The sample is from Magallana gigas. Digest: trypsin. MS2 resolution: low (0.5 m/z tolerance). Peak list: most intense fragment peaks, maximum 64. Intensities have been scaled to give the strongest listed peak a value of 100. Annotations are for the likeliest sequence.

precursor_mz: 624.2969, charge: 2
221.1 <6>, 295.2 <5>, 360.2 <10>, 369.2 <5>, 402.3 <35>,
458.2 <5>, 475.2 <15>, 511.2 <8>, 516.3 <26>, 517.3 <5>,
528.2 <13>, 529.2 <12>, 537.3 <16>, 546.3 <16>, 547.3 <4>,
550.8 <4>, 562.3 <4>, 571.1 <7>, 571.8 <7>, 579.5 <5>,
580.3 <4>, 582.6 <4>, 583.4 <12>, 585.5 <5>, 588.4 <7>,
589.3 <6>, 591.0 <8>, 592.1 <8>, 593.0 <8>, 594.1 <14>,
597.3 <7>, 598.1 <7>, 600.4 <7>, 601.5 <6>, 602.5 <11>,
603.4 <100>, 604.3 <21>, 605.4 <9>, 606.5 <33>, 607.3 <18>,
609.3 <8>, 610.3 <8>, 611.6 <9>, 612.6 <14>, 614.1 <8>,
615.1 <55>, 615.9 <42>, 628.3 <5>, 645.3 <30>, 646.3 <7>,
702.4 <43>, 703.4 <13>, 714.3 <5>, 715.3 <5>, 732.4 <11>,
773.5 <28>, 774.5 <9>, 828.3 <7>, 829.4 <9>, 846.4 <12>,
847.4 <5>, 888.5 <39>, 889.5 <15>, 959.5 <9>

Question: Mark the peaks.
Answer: 402.3 is y4; 516.3 is y5 +N; 603.4 is y6 +S; 702.4 is y7 +V; 773.5 is y8 +A; 888.5 is y9 +D; 959.5 is y10 +A; 537.3 is y11^2+ +N; 360.2 is b4; 475.2 is b5 +D; 546.3 is b6 +A; 645.3 is b7 +V; 732.4 is b8 +S; 846.4 is b9 +N; 458.2 is b5-NH3; 528.2 is b6-H2O; 628.3 is b7-NH3; 714.3 is b8-H2O; 828.3 is b9-H2O; 829.4 is b9-NH3; 615.1 is parent-H2O^2+; 517.3 is y5 isotope; 547.3 is b6 isotope; 604.3 is y6 isotope; 646.3 is b7 isotope; 703.4 is y7 isotope; 774.5 is y8 isotope; 847.4 is b9 isotope; 889.5 is y9 isotope

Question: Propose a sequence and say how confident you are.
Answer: SSNADAVSNPSAK
P(correct): 0.99

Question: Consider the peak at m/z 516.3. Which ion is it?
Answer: The peak at m/z 516.3 is assigned to y5, which represents the last 5 residues (NPSAK), charge 1+.